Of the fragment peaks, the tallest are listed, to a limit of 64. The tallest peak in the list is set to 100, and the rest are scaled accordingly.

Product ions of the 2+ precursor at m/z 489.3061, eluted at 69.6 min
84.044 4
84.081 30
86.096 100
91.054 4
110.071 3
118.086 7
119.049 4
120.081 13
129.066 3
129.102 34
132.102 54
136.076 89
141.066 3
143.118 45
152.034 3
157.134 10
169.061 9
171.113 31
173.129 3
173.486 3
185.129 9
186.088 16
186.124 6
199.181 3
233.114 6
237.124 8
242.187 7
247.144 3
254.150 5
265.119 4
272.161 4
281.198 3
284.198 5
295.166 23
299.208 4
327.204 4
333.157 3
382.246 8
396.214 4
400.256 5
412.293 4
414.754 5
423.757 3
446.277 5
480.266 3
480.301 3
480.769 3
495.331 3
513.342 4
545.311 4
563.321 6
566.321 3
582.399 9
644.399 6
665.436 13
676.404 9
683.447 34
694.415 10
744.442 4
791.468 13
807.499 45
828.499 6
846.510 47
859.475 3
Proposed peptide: AVIKGLTYL - confident, 99%
PTMs: none
Precursor error: +2.0 ppm
Matched intensity: 74%
Species: Homo sapiens
Residues whose order the peaks leave open: A1-V2, G5-L6
Matched peaks: 84.081: imm. K-NH3, 86.096: imm. L/I, 132.102: y1, 136.076: imm. Y, 143.118: a2, 171.113: b2, 186.124: KG internal, 237.124: TY-CO internal, 242.187: IK internal, 254.150: GLT-H2O internal, 265.119: TY internal, 272.161: GLT internal, 284.198: b3, 295.166: y2, 299.208: IKG internal, 396.214: y3, 400.256: KGLT internal, 412.293: b4, 414.754: b8-H2O^2, 423.757: b8^2, 480.301: p-H2O^2, 566.321: y5, 582.399: b6, 665.436: b7-H2O, 676.404: y6-H2O, 683.447: b7, 694.415: y6, 807.499: y7, 828.499: b8-H2O, 846.510: b8
Apparently also in the isolation window: GQFGKILDV (2+), giving 118.086: y1, 186.088: b2, 233.114: y2, 333.157: b3, 644.399: y6, 744.442: b7, 791.468: y7, 859.475: b8

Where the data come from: Biological source: Homo sapiens. The sample: run type: fraction series; strain: SK-N-MC expressing HLA-A*02:01; material: cells; health: Ewing sarcoma; treatment: interferon gamma; dose: 100 IU/mL; time: 24 h; extract: HLA class I peptides (bb7.2 immunoprecipitation); fraction: 4. Note that the peptides were measured with no protease digestion. The instrument was Orbitrap Fusion, and the fragmentation method was HCD.